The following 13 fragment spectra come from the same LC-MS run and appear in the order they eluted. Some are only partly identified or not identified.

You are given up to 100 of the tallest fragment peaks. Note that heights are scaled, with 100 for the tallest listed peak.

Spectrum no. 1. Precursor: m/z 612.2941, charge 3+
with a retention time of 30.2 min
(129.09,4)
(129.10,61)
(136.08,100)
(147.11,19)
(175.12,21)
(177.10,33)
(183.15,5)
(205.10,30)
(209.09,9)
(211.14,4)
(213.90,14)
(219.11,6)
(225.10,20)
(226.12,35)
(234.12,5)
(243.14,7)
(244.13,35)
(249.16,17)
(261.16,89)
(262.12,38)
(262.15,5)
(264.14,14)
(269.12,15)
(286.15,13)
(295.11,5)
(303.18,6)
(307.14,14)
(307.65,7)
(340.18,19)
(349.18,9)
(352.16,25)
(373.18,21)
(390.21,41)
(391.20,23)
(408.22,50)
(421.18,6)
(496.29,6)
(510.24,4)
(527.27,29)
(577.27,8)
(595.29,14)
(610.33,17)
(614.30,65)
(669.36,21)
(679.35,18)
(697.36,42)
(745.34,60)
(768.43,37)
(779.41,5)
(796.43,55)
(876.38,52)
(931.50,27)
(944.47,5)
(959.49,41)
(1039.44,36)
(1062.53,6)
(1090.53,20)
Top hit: no peptide assigned

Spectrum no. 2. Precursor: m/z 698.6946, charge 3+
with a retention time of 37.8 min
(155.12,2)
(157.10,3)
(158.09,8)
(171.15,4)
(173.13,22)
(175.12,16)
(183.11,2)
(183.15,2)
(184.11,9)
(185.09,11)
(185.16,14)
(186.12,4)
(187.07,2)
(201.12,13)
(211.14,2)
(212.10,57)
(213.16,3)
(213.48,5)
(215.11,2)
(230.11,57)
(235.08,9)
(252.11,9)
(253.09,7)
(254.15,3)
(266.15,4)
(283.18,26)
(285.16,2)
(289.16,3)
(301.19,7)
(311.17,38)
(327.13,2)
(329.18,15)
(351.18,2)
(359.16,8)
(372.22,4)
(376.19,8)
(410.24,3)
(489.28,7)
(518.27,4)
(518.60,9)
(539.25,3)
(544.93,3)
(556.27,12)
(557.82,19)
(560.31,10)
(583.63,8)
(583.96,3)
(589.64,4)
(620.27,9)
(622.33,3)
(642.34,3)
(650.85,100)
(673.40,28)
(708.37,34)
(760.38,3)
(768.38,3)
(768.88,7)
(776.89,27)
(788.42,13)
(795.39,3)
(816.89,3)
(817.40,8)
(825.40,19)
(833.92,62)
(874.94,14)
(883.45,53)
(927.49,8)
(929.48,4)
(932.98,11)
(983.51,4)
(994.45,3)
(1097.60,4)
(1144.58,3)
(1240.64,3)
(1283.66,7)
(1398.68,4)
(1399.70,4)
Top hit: GATVVNHDGEGVR(me)DIAISGGR
P(correct): 0.65
Runners-up: GATVVNHDGE(me)GVRDIAISGGR (0.10); GATVVNHDGEGVRD(me)IAISGGR (0.05)
Too few site-determining ions to place the modification firmly.
Annotated peaks, assuming the first:
y1	175.12
y3	289.16
y4	376.19
y5	489.28
y6	560.31
y7	673.40
y8	788.42
y11(2+)	557.82
y12(2+)	622.33
y13(2+)	650.85
y14(2+)	708.37
y15(2+)	776.89
y16(2+)	833.92
y17(2+)	883.45
y18(2+)	932.98
y19(2+)	983.51
b3	230.11
b4	329.18
y1-17	158.09
y2-17	215.11
y4-17	359.16
y11-17	1097.60
y13-17	1283.66
y13-17(2+)	642.34
y14-17	1398.68
y15-17(2+)	768.38
y16-17(2+)	825.40
y17-17(2+)	874.94
b3-18	212.10
b4-18	311.17
b5-18	410.24
a4	301.19
internal GV	157.10
internal TV-28	173.13
internal TV-18	183.11
internal GE	187.07
internal TV	201.12
internal NH	252.11
internal HD	253.09
internal VNH	351.18

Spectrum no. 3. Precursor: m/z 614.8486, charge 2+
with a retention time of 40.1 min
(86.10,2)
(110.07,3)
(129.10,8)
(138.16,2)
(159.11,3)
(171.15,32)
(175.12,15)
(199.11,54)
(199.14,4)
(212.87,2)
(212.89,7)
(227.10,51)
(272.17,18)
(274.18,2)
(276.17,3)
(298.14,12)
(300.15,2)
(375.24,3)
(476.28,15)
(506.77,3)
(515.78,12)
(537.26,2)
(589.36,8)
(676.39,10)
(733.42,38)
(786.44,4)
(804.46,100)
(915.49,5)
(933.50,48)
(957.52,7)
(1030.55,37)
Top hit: none found

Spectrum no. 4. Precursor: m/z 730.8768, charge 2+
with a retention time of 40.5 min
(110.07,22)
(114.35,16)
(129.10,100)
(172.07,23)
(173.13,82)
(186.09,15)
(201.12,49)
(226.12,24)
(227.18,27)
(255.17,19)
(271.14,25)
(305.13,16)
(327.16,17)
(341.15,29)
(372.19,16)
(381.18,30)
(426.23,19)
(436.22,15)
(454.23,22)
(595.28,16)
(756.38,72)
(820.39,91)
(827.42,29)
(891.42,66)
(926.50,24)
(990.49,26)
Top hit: SLGNVVAPQDVM(diox)AK
P(correct): 0.85
Runners-up: n/a
Theoretical neutral mass: 1459.7341 Da
From protein: Isoleucine--tRNA ligase (ileS, A0A1I7NLR8)
Residues: 720-733
Annotated peaks:
y3	381.18
y5	595.28
y7	820.39
y8	891.42
y9	990.49
b2	201.12
b4	372.19
y1-18	129.10
b5-17	454.23
a2	173.13
internal GN	172.07
internal PQ	226.12
internal GNV	271.14
internal PQD	341.15

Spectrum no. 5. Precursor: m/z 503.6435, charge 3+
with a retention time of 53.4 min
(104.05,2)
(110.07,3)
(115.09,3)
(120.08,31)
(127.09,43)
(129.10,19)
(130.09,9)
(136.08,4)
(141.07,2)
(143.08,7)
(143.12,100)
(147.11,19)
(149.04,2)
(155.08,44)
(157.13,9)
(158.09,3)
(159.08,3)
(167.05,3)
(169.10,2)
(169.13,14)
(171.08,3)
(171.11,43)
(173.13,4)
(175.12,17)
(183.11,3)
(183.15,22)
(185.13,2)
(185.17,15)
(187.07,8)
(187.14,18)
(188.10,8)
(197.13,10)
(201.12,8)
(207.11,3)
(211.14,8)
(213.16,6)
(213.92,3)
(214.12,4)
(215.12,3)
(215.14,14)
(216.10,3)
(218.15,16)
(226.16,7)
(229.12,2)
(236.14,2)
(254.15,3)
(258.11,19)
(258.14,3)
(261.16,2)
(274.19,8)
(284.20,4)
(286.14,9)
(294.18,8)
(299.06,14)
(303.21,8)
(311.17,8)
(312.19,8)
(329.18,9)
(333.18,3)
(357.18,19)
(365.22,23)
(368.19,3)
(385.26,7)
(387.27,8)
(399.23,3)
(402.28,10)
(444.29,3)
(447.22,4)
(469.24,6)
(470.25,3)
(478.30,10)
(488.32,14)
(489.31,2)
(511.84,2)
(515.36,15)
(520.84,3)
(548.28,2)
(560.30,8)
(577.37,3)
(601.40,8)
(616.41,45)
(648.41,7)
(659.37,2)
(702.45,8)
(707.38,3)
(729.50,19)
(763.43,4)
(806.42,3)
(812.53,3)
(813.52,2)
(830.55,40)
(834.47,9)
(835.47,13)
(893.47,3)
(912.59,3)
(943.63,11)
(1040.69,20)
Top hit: unidentified

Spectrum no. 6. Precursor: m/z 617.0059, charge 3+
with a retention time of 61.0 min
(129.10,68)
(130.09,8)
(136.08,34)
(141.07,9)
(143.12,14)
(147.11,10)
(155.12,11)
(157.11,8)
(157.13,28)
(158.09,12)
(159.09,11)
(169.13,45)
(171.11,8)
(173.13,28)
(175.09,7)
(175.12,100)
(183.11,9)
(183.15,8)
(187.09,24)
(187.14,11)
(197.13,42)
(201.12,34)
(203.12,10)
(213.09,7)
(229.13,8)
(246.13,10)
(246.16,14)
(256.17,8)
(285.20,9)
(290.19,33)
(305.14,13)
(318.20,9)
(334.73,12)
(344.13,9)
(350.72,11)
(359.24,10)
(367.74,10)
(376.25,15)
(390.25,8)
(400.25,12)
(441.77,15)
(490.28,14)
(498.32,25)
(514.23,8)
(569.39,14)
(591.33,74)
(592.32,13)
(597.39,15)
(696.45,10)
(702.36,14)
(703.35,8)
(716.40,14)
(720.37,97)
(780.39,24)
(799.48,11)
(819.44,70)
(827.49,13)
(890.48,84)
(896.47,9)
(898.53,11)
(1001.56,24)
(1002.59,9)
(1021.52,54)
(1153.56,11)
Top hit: VRNKVVMMAVETMIAR isolated at M+1
P(correct): 0.99
Runners-up: n/a
Theoretical neutral mass: 1846.9944 Da
From protein: Acyl-CoA dehydrogenase domain-containing protein (HYPDE_23628, N0B796)
Residues: 458-473
Annotated peaks:
y1	175.12
y2	246.16
y3	359.24
y4	490.28
y5	591.33
y6	720.37
y7	819.44
y8	890.48
y9	1021.52
b2	256.17
b4	498.32
b5	597.39
b6	696.45
b7	827.49
y1-18	157.11
y1-17	158.09
y2-17	229.13
y6-18	702.36
y6-17	703.35
b5-18(2+)	290.19
a5	569.39
internal AV-28	143.12
internal AV	171.11

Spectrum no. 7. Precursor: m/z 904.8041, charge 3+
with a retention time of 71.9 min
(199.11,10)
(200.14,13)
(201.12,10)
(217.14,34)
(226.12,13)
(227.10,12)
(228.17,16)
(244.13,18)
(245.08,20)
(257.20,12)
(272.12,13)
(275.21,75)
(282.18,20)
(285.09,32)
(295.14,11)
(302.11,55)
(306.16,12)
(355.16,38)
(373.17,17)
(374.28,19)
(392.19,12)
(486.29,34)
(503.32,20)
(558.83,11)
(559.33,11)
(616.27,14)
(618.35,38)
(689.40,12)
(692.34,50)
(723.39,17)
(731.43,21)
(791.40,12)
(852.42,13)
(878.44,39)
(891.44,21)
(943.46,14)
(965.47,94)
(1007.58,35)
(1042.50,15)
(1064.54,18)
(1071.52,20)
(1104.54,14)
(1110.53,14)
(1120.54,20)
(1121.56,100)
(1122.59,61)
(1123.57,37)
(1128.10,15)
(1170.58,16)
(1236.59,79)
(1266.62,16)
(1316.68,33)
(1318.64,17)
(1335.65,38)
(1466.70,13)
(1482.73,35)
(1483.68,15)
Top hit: KALDAAKHPALLM(ox)VDGVSSVGSLEMR isolated at M+1
P(correct): 0.75
Runners-up: KALDAAKH(ox)PALLMVDGVSSVGSLEMR isolated at M+1 (0.05); KALDAAKHP(ox)ALLMVDGVSSVGSLEMR isolated at M+1 (0.05)
Too few site-determining ions to place the modification firmly.
Annotated peaks, assuming the first:
y2	306.16
y6	692.34
y7	791.40
y8	878.44
y9	965.47
y10	1064.54
y11	1121.56
y12	1236.59
y13	1335.65
b2	200.14
b11(2+)	558.83
y11-17	1104.54
y13-17	1318.64
internal GVS-18	226.12
internal GVS	244.13
internal VDG	272.12
internal PAL	282.18

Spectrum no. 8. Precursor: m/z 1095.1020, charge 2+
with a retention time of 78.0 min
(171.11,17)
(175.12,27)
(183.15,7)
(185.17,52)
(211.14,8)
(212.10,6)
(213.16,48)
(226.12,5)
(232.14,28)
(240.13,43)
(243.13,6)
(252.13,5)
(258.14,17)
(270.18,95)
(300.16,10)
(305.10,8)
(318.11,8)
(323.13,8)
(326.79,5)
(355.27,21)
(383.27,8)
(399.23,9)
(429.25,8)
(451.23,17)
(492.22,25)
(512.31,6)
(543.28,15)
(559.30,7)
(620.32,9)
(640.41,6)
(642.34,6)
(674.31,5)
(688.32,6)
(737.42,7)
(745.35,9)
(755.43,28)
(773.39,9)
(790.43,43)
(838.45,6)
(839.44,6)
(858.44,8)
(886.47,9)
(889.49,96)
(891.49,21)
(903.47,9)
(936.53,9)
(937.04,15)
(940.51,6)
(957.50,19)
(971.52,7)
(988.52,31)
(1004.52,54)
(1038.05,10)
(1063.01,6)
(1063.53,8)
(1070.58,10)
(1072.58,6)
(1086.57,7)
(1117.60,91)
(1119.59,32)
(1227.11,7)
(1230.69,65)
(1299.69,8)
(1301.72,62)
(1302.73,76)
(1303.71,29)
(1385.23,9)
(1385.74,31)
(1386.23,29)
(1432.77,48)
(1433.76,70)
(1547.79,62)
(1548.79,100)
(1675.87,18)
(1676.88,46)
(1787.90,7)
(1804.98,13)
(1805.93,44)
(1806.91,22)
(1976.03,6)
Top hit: IVGIEKDMAIIDVGLKMEGR isolated at M+2
P(correct): 0.99
Runners-up: n/a
Theoretical neutral mass: 2186.1803 Da
Annotated peaks:
y1	175.12
y2	232.14
y4	492.22
y5	620.32
y7	790.43
y8	889.49
y9	1004.52
y10	1117.60
y11	1230.69
y12	1301.72
y13	1432.77
y14	1547.79
y15	1675.87
y15(2+)	838.45
b2	213.16
b3	270.18
b4	383.27
b5	512.31
b6	640.41
b7	755.43
b8	886.47
b9	957.50
b10	1070.58
y7-17	773.39
y16-17	1787.90
b7-18	737.42
a2	185.17
a4	355.27
internal GI	171.11
internal EK-18	240.13
internal IE	243.13
internal EK	258.14
internal GIE	300.16
internal DMA	318.11
internal VGIE	399.23
y12+i	1302.73
y13+i	1433.76
y14+i	1548.79
y15+i	1676.88

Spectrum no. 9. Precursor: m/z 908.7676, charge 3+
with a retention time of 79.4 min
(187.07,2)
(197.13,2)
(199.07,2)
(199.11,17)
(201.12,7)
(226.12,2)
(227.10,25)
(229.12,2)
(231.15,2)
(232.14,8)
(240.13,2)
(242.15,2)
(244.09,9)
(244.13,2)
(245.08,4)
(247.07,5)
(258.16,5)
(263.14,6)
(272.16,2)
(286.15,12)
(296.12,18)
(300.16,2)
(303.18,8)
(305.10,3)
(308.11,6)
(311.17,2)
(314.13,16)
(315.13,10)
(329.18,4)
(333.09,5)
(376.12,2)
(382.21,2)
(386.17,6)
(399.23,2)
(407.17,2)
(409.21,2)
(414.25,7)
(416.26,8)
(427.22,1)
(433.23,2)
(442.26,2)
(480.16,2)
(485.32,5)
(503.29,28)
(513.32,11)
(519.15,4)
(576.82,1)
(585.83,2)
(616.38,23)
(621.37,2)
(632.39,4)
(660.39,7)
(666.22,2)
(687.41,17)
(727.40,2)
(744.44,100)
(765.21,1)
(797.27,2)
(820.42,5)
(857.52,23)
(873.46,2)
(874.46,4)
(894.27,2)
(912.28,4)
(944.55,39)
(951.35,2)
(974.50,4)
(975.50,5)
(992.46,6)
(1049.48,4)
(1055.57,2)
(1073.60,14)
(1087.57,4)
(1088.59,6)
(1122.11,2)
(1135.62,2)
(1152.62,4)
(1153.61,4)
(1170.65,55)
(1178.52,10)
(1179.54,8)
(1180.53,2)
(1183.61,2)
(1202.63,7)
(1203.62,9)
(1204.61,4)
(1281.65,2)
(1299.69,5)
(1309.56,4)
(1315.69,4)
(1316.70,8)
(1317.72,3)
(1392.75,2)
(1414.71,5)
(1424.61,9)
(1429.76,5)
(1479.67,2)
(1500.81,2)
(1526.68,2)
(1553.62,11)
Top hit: KVWVFC(cam)GDGEMDEPESLGAISLAGR isolated at M+1
P(correct): 0.99
Runners-up: n/a
Theoretical neutral mass: 2722.2731 Da
From protein: Pyruvate dehydrogenase E1 component (SAMN04488557_0381, A0A1I7MUY2)
Residues: 225-249
Annotated peaks:
y2	232.14
y3	303.18
y4	416.26
y5	503.29
y6	616.38
y7	687.41
y8	744.44
y9	857.52
y10	944.55
y11	1073.60
y12	1170.65
y12(2+)	585.83
y13	1299.69
y14	1414.71
b3	414.25
b4	513.32
b5	660.39
b6	820.42
b8	992.46
b9	1049.48
b10	1178.52
b11	1309.56
b12	1424.61
b13	1553.62
y3-17	286.15
y11-18	1055.57
y12-18	1152.62
y12-17	1153.61
y12-18(2+)	576.82
a4	485.32
a5	632.39
internal GE	187.07
internal EP-28	199.11
internal SL	201.12
internal EP	227.10
internal LGA	242.15
internal DE	245.08
internal MD	247.07
internal AIS	272.16
internal PES-18	296.12
internal FC(cam)	308.11
internal PES	314.13
internal SLGA	329.18
internal C(cam)GD	333.09
internal EMD	376.12
internal PESL	427.22
internal WVF	433.23

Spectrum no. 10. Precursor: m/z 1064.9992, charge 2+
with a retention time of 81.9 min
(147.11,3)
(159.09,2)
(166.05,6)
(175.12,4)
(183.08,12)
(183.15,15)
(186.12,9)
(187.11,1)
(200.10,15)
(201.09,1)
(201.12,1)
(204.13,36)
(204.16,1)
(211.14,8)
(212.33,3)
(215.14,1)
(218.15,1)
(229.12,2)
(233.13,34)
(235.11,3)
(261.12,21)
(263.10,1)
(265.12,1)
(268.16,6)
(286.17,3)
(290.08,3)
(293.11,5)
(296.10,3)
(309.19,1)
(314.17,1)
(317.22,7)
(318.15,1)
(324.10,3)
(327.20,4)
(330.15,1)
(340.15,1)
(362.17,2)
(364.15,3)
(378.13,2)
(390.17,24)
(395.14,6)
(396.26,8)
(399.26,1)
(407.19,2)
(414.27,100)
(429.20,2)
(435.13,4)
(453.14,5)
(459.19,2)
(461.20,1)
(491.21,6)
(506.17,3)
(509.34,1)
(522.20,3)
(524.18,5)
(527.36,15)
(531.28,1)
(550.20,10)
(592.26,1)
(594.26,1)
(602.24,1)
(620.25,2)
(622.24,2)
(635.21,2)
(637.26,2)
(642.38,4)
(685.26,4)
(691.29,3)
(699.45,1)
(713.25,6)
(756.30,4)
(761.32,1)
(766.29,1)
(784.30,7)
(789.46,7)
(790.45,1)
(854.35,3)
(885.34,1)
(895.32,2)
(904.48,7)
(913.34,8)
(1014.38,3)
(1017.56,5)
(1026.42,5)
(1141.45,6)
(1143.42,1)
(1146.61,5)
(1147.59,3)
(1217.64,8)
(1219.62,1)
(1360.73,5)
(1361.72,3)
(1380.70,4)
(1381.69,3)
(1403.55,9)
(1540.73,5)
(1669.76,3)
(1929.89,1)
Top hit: unknown

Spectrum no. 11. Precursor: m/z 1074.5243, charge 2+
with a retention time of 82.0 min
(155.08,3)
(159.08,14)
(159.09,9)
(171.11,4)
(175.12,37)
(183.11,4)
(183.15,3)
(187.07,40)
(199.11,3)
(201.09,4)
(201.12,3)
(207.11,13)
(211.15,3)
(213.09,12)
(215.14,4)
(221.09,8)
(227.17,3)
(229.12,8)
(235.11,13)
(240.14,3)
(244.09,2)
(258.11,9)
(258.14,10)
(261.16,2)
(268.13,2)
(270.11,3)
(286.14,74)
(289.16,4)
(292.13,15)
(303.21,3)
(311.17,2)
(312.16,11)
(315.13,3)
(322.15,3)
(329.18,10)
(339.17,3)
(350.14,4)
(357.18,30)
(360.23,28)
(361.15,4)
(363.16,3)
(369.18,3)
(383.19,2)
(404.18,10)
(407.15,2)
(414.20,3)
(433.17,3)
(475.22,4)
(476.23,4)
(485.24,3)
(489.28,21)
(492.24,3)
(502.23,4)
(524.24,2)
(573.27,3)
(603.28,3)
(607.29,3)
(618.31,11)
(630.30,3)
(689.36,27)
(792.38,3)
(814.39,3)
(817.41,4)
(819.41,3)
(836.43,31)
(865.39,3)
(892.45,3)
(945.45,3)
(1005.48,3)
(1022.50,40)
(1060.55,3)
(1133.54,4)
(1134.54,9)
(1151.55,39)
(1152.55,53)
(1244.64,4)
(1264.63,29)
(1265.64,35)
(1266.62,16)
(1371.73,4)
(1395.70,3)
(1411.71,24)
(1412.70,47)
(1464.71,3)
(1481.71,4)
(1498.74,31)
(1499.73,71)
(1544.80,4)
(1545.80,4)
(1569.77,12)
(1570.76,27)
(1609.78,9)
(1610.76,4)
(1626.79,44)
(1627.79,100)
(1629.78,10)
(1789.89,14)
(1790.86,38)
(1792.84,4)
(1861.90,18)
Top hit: GEVAYGASFIEWFAEEGKR isolated at M+2
P(correct): 0.99
Runners-up: n/a
Theoretical neutral mass: 2145.0167 Da
Annotated peaks:
y1	175.12
y2	303.21
y3	360.23
y4	489.28
y5	618.31
y6	689.36
y7	836.43
y8	1022.50
y9	1151.55
y10	1264.63
y11	1411.71
y12	1498.74
y13	1569.77
y14	1626.79
b2	187.07
b3	286.14
b4	357.18
y7-17	819.41
y8-17	1005.48
y9-18	1133.54
y12-17	1481.71
b3-18	268.13
b4-18	339.17
b5-18	502.23
a2	159.08
a3	258.14
a4	329.18
internal VA	171.11
internal AE	201.09
internal EV-28	201.12
internal AY-28	207.11
internal YG	221.09
internal EV	229.12
internal AY	235.11
internal FI	261.16
internal AYG	292.13
immonium W	159.09
y9-18+i	1134.54
y9+i	1152.55
y10+i	1265.64
y11+i	1412.70
y12+i	1499.73
y13+i	1570.76
y14+i	1627.79

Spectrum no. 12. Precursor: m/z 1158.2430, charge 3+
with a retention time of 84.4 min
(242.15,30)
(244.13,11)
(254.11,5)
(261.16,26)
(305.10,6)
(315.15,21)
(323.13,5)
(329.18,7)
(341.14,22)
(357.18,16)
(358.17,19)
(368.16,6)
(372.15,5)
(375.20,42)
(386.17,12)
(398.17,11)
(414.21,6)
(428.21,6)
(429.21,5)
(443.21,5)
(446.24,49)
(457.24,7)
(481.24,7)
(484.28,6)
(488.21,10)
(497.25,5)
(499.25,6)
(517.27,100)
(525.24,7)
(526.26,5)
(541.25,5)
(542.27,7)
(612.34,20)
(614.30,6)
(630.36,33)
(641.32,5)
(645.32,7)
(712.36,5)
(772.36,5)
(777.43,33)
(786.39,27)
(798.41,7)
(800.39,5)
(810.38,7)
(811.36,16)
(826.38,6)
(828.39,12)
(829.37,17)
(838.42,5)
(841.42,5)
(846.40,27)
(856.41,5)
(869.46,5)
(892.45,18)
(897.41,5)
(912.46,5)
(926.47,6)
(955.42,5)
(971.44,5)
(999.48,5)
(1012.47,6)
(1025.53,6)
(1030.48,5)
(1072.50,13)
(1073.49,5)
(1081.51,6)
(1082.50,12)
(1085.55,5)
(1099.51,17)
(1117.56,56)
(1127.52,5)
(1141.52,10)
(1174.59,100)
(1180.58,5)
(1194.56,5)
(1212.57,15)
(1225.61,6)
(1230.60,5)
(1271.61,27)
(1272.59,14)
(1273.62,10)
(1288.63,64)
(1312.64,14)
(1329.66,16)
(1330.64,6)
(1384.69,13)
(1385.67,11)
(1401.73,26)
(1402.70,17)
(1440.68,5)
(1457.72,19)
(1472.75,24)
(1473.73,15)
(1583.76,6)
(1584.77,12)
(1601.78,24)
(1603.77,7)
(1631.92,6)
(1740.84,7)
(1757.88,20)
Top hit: LQSQSTSNPSSIVQWAGVEALNGPQDFIAANNK isolated at M+1
P(correct): 0.99
Runners-up: n/a
Theoretical neutral mass: 3470.7066 Da
From protein: aspartate transaminase (SAMN04488557_0821, A0A1I7MZB9)
Residues: 264-296
Annotated peaks:
y2	261.16
y3	375.20
y4	446.24
y5	517.27
y6	630.36
y7	777.43
y8	892.45
y10	1117.56
y11	1174.59
y12	1288.63
y13	1401.73
y14	1472.75
y15	1601.78
y17	1757.88
b2	242.15
b3	329.18
b4	457.24
b6	645.32
b8	846.40
b10	1030.48
b12	1230.60
b13	1329.66
b14	1457.72
y2-17	244.13
y3-17	358.17
y4-17	429.21
y12-17	1271.61
y13-17	1384.69
y15-18	1583.76
y15-17	1584.77
y17-17	1740.84
y19-17(2+)	999.48
b5-18	526.26
b8-18	828.39
b8-17	829.37
b10-18	1012.47
b11-18	1099.51
b12-18	1212.57
b13-17	1312.64
b14-17	1440.68
internal QW	315.15
internal PQD	341.14
internal AGVE	357.18
internal SNPS	386.17
internal GPQD	398.17
internal VQW	414.21
internal EALN	428.21
internal QWAG	443.21
internal PSSIV	484.28
internal PSSIVQ	612.34

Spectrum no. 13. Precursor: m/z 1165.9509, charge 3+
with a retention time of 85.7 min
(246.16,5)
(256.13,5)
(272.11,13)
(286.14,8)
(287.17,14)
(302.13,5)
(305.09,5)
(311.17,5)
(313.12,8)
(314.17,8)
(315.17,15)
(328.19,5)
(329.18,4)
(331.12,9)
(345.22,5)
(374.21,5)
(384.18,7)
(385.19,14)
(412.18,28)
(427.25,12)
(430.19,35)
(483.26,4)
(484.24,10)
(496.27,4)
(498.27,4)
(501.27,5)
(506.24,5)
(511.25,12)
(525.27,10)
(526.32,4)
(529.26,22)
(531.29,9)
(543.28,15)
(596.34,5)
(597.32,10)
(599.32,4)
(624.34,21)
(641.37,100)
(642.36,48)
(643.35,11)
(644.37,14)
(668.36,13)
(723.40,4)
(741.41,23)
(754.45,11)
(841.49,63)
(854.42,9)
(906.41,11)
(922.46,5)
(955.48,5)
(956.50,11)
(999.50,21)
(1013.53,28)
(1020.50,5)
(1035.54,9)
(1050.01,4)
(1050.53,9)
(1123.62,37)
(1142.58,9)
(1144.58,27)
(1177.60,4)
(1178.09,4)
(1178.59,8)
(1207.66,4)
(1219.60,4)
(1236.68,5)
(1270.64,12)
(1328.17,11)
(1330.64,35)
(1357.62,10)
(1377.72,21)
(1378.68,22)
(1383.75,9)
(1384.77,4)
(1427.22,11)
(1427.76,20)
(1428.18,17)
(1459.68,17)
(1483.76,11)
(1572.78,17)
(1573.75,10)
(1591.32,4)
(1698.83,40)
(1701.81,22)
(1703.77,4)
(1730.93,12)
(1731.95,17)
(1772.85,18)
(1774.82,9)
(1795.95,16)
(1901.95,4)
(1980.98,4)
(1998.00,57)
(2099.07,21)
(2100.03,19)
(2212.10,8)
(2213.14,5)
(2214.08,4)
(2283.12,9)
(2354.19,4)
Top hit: SGAVDVLVVDSVAALTPKAELEGEMGDSLPGLQAR isolated at M+1
P(correct): 0.90
Runners-up: n/a
Theoretical neutral mass: 3493.7974 Da
From protein: Protein RecA (recA, A0A1I7N369)
Residues: 145-179
Annotated peaks:
y2	246.16
y3	374.21
y6	641.37
y7	754.45
y8	841.49
y9	956.50
y10	1013.53
y11	1144.58
y13	1330.64
y14	1459.68
y15	1572.78
y16	1701.81
y17	1772.85
y19	1998.00
y19(2+)	999.50
y20	2099.07
y20(2+)	1050.01
y21	2212.10
y23	2354.19
y23(2+)	1177.60
y25(2+)	1270.64
y26(2+)	1328.17
y27(2+)	1377.72
y28(2+)	1427.22
y29(2+)	1483.76
b4	315.17
b5	430.19
b6	529.26
b8	741.41
y10-18(2+)	498.27
y19-17	1980.98
b5-18	412.18
b6-18	511.25
b7-18	624.34
b8-18	723.40
b12-18	1123.62
a4	287.17
internal AVD	286.14
internal VDS	302.13
internal KAE-18	311.17
internal VDV	314.17
internal DVL	328.19
internal KAE	329.18
internal VDVL	427.25
internal PKAELE	668.36

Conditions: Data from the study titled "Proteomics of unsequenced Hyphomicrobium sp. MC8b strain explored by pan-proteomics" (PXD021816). Sample organism: Hyphomicrobium sp. MC8b. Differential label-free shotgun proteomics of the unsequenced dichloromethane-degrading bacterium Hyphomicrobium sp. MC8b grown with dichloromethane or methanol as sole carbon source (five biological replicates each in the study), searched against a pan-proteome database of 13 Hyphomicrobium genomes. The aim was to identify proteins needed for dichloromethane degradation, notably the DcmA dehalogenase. Sample conditions: strain: MC8b; material: cells; medium: mineral minimal medium; time: exponential phase; genome: PRJEB40967. The digestion used trypsin. Instrument used: Q Exactive HF.